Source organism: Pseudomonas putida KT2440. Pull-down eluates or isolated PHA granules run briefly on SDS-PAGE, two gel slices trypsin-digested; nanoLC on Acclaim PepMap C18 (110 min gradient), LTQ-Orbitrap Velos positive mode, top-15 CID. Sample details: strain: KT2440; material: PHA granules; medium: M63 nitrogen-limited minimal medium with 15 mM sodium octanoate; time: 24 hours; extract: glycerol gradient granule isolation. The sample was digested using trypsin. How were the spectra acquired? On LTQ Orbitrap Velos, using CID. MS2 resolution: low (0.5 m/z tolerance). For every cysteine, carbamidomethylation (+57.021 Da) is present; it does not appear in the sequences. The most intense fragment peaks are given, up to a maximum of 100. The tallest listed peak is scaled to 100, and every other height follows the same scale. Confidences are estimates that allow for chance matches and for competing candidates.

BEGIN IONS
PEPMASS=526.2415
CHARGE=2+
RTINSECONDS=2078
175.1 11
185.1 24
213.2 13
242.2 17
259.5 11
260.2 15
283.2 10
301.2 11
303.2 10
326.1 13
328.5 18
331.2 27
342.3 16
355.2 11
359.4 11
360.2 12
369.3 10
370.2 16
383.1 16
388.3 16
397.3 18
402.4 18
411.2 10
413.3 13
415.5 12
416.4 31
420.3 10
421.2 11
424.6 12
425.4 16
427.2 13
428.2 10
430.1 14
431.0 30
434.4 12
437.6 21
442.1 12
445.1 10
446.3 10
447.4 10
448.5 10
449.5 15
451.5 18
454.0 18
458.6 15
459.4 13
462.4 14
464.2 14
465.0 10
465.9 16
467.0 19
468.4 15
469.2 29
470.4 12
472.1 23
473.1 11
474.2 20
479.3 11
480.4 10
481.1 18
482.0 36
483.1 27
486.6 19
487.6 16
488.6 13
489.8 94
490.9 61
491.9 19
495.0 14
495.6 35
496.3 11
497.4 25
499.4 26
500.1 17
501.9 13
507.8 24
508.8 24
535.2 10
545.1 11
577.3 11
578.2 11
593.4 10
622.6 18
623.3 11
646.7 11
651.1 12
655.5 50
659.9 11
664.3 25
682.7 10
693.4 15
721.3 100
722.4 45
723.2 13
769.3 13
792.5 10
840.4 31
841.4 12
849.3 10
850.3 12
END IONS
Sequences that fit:
1. DSGAGFDVQR	very high, 99%
Modified residues: none | Chemical formula: C43H66N14O17 | Calculated mass: 1050.4730 Da | Explained intensity: 15% | Cleavages seen: 7 of 9 | From protein: Sensor histidine kinase/response regulator (PP_4363, Q88EU0) | Protein positions: 513-522 | Protein's organism: Pseudomonas putida | Precursor neutral mass: 1050.468 Da
Peak labels:
m/z 721.3: y6
m/z 722.4: y6 M+1
m/z 331.2: b4
m/z 664.3: y5
m/z 402.4: y3
m/z 175.1: y1 or a2
m/z 792.5: y7
m/z 535.2: b6
m/z 303.2: y2
m/z 849.3: y8